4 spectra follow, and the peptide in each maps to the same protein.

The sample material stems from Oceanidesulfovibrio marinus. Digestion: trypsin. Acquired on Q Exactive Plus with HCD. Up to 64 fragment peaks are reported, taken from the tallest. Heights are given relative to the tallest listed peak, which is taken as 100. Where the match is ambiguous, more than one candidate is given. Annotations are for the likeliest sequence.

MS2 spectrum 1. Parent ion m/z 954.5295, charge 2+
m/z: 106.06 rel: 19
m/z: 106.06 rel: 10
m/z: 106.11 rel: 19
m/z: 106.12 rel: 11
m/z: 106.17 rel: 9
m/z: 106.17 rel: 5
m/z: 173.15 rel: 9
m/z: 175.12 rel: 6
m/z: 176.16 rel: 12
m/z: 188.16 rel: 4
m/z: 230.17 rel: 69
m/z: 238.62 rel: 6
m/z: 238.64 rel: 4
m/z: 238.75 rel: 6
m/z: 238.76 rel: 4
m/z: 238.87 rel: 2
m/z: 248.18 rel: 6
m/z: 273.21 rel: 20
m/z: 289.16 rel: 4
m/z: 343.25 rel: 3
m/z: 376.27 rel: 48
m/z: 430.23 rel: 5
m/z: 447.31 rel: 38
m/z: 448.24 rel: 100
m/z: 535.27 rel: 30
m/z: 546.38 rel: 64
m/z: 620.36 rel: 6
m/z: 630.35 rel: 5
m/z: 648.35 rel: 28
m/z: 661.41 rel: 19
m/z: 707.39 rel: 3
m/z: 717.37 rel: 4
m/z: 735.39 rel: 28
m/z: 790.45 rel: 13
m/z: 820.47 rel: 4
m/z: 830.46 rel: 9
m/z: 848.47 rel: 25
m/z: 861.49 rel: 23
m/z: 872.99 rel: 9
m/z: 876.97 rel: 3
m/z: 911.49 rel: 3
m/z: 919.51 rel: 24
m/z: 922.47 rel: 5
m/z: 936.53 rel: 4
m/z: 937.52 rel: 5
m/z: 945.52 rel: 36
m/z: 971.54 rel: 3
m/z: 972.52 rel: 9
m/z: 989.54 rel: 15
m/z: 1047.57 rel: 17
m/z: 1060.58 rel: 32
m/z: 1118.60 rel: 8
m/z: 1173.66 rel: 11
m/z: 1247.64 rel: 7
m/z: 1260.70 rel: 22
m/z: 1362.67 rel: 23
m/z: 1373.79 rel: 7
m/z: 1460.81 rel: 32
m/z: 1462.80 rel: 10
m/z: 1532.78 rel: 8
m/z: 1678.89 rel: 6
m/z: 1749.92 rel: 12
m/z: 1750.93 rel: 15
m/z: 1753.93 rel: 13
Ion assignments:
230.17	tag ion
376.27	y1
447.31	y2
448.24	b1
535.27	b2
546.38	y3
620.36	a3
630.35	b3-H2O
648.35	b3
661.41	y4
707.39	a4
717.37	b4-H2O
735.39	b4
790.45	y5
820.47	a5
830.46	b5-H2O
848.47	b5
861.49	y6
919.51	b6
945.52	prec-H2O²⁺
971.54	y7-H2O
972.52	y7-NH3
989.54	y7
1047.57	b7
1060.58	y8
1118.60	b8
1173.66	y9
1247.64	b9
1260.70	y10
1362.67	b10
1373.79	y11
1460.81	y12
1532.78	b12
Match: (tmt)-W(diox)SLSLAQAEDVAK(tmt)
Est. probability: 90%

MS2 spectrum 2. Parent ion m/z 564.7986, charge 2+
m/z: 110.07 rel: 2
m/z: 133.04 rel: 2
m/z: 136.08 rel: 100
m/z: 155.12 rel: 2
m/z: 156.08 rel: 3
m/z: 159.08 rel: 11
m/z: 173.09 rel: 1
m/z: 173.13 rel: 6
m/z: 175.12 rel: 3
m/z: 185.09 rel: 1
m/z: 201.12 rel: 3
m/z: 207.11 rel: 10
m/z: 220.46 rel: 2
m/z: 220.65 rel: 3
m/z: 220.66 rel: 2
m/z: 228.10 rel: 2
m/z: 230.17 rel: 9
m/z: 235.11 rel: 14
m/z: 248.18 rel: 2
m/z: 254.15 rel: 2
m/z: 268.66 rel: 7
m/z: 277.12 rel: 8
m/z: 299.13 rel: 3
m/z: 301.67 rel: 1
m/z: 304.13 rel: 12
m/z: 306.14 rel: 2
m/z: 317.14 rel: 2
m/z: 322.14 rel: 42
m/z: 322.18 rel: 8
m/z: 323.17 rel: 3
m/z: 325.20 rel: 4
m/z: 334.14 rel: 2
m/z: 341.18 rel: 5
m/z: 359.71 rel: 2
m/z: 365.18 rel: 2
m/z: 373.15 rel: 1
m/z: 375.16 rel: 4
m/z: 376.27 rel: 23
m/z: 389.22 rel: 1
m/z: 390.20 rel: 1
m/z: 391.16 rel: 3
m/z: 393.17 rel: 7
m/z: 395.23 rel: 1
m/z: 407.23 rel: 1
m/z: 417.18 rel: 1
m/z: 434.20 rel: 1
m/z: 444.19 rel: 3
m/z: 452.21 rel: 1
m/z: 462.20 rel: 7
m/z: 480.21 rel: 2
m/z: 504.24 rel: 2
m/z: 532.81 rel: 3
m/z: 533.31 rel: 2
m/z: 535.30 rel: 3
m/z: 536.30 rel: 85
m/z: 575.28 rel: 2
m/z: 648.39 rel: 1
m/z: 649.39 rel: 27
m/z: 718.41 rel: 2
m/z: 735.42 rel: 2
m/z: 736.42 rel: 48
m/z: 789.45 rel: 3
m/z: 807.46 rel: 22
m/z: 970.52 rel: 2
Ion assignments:
133.04	imm C(cam)
136.08	imm Y
159.08	b2
173.13	int(SI-CO)
201.12	int(SI)
207.11	int(AY-CO)
230.17	tag ion
235.11	int(AY)
304.13	b3-H2O
306.14	int(AYA)
322.14	b3
359.71	y4-H2O²⁺
365.18	a4
375.16	b4-H2O
376.27	y1
393.17	b4
395.23	y5-H2O²⁺
452.21	a5
462.20	b5-H2O
480.21	b5
536.30	y2
575.28	b6-H2O
649.39	y3
718.41	y4-H2O
736.42	y4
789.45	y5-H2O
807.46	y5
970.52	y6
Match: SAYASIC(cam)K(tmt)
Est. probability: 99%

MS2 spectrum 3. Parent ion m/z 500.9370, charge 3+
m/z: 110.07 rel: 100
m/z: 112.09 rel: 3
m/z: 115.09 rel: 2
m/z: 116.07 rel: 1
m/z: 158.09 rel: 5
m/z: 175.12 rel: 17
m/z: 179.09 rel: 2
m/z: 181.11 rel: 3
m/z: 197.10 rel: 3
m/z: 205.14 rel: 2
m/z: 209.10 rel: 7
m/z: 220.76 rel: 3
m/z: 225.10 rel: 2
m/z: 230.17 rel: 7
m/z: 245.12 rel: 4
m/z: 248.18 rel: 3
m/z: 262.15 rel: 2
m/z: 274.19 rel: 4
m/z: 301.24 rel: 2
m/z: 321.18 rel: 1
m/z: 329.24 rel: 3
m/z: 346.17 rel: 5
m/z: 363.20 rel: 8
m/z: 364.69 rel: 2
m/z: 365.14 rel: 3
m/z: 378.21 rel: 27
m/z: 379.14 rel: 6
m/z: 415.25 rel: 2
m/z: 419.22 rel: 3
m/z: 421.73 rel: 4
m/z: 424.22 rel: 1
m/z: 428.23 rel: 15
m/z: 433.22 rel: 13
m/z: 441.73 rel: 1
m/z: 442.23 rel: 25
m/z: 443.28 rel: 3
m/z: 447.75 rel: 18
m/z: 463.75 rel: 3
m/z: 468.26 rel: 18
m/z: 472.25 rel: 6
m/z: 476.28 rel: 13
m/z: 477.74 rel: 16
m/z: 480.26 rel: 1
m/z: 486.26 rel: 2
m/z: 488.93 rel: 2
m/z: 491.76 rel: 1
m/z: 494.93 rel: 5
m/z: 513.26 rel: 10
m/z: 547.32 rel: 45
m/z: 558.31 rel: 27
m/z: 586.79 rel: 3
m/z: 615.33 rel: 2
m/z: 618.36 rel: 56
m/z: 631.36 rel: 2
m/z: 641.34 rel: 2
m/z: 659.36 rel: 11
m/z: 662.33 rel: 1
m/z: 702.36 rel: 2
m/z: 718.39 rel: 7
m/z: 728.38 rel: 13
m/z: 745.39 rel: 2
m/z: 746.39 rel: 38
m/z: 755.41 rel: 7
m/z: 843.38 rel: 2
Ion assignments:
110.07	imm H
112.09	imm R-NH3
158.09	y1-NH3
175.12	y1
181.11	int(HA-CO)
197.10	int(SH-CO)
209.10	int(HA)
225.10	int(SH)
230.17	tag ion
245.12	y2-NH3
262.15	y2
301.24	a1
329.24	b1
346.17	y3-NH3
363.20	y3
378.21	y7²⁺
421.73	y8²⁺
433.22	b7-H2O²⁺
442.23	b7²⁺
443.28	b3
472.25	y9²⁺
476.28	y4
477.74	b8²⁺
494.93	prec-H2O³⁺
513.26	b9²⁺
547.32	y5
558.31	b4
586.79	y12²⁺
618.36	y6
631.36	a5
641.34	b5-H2O
659.36	b5
718.39	a6
728.38	b6-H2O
746.39	b6
755.41	y7
Match: (tmt)-VGGDTSHAAITSR
Est. probability: 99%

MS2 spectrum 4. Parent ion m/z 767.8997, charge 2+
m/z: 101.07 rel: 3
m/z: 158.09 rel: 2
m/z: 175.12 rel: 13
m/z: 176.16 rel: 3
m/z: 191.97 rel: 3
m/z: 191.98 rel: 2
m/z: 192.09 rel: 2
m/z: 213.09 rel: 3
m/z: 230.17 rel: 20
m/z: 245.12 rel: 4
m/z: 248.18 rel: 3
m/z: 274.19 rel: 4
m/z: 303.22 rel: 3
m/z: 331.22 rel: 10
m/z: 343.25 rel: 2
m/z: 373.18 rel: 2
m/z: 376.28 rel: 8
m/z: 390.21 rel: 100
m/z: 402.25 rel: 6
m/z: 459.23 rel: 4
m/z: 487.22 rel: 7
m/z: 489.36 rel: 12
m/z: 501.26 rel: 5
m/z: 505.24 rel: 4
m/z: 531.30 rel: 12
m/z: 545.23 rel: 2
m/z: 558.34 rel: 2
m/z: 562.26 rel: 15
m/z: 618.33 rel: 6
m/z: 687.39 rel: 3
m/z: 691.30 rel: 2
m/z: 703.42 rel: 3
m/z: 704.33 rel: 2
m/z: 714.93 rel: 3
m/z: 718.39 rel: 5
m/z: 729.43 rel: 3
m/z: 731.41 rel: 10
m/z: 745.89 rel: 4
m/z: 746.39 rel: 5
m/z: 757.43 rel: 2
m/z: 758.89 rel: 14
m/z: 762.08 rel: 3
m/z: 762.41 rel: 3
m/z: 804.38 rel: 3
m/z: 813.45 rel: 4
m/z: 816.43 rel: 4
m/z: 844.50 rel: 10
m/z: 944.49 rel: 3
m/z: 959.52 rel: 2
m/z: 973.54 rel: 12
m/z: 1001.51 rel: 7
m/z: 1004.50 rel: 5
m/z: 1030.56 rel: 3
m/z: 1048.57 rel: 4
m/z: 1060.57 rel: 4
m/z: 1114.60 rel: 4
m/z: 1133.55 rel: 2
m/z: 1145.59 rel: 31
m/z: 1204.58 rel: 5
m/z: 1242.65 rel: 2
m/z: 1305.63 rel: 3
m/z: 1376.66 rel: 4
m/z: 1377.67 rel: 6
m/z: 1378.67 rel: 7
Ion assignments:
158.09	y1-NH3
175.12	y1
230.17	tag ion
245.12	y2-NH3
303.22	a1
331.22	b1
373.18	y4-NH3
390.21	y4
402.25	b2
487.22	y5-H2O
505.24	y5
531.30	b3
545.23	y6-NH3
562.26	y6
618.33	b4
691.30	y7
703.42	a5
731.41	b5
758.89	prec-H2O²⁺
804.38	y8
844.50	b6
973.54	b7
1004.50	y10
1030.56	b8
1133.55	y11
1145.59	b9
1204.58	y12
Match: (tmt)-TAESLLEGN(deam)GASR
Est. probability: 99%

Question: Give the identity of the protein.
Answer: Phosphoenolpyruvate synthase (DQK91_06945, A0A6P1ZK04).

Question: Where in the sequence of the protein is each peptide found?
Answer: SAYASICK (195-202), WSLSLAQAEDVAK (397-409), TAESLLEGNGASR (471-483), VGGDTSHAAITSR (531-543).

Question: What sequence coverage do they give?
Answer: 47 of 1201 residues, which is 4%.